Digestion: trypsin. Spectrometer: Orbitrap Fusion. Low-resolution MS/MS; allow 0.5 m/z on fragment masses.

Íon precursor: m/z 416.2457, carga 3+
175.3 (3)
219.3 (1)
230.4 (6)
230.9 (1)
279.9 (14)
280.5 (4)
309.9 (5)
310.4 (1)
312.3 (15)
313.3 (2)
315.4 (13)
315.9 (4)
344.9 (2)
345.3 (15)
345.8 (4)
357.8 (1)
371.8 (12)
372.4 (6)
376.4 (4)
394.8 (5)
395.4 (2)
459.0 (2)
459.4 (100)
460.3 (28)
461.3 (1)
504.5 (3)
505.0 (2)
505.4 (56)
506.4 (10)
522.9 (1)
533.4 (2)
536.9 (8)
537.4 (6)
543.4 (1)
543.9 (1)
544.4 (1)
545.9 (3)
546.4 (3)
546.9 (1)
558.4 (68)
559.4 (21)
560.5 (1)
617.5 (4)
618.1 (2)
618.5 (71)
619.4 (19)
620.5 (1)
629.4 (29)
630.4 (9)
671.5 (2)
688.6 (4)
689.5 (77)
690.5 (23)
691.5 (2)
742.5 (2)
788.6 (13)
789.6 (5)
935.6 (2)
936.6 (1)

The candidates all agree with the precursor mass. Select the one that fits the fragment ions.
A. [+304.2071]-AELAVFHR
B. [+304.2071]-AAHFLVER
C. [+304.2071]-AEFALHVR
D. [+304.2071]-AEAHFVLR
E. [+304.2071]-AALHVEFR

A
Matched b and y ions per candidate: 17 for A, 3 for B, 6 for C, 7 for D and 4 for E.

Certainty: 99%
Assignments:
175.3: y1
312.3: y2
459.4: y3
230.4: y3 2+
558.4: y4
279.9: y4 2+
629.4: y5
315.4: y5 2+
742.5: y6
371.8: y6 2+
376.4: b1
505.4: b2
618.5: b3
689.5: b4
345.3: b4 2+
788.6: b5
394.8: b5 2+
935.6: b6
536.9: b7 2+
460.3: y3 M+1
506.4: b2 M+1
559.4: y4 M+1
619.4: b3 M+1
630.4: y5 M+1
690.5: b4 M+1
789.6: b5 M+1
936.6: b6 M+1